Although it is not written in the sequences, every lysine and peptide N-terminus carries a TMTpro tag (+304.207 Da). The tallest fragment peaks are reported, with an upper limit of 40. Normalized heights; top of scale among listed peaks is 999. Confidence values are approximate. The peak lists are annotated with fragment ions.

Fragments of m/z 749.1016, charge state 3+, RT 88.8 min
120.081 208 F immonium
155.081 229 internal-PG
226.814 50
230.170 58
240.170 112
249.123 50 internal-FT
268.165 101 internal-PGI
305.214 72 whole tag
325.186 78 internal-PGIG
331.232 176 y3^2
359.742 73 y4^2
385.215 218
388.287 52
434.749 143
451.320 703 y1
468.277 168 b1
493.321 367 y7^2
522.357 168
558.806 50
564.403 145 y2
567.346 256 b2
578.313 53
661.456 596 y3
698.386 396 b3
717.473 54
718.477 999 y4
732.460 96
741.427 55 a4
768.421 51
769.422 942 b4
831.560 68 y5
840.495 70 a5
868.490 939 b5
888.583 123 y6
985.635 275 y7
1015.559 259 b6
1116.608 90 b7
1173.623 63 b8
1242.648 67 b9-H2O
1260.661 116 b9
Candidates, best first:
* YVMAVFTGSPGIGPLK (99%)
Theoretical neutral mass: 2244.2837 Da | Precursor mass error: -0.3 ppm | Share of listed intensity explained: 87% | Bond coverage: 15 of 15 | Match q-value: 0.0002 | Protein's organism: Bdellovibrio bacteriovorus | Order not fixed by the main ion series: none

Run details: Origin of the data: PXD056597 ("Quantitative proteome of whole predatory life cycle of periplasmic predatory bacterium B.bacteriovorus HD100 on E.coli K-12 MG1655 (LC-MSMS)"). Sample from Bdellovibrio bacteriovorus HD100. Sample conditions: strain: HD100 and K-12 MG1655; material: cell pellet; genotype: wild type; medium: Ca/HEPES buffer. The digest was prepared with trypsin. Instrument used: Orbitrap Fusion Lumos.